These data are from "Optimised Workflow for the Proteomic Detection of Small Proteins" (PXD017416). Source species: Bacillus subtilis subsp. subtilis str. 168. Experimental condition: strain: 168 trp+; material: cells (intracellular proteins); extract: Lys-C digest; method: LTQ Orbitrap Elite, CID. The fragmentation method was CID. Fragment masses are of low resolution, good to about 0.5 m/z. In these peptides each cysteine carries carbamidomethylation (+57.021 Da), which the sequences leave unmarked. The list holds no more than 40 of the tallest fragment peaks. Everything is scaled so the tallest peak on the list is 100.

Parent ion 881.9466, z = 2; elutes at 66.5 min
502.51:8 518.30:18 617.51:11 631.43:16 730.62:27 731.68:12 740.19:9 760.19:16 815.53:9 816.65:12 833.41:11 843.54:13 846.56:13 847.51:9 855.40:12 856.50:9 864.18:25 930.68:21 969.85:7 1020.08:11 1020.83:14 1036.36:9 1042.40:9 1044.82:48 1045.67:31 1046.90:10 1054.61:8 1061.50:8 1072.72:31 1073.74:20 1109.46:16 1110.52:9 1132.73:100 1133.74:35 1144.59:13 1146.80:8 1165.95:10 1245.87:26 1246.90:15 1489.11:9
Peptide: ICDQ(+0.98)ISDSILDEILK
Match confidence: probable
PTMs: deamidation on Q4; Elemental formula: C75H127N17O29S; Monoisotopic mass: 1761.8706 Da; Cleavages seen: 8 of 14; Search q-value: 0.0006; From protein: S-adenosylmethionine synthase (metK, P54419); Species: Bacillus subtilis; Neutral mass: 1761.879 Da
Fragment assignments:
- y4, 502.51
- b4, 518.30
- y5, 617.51
- b5, 631.43
- y6, 730.62
- y6 isotope, 731.68
- b7-H2O, 815.53
- y14-H2O++, 816.65
- b7, 833.41
- y7, 843.54
- y8, 930.68
- y9, 1045.67
- y10, 1132.73
- y10 isotope, 1133.74
- b10, 1146.80
- y11, 1245.87
- y11 isotope, 1246.90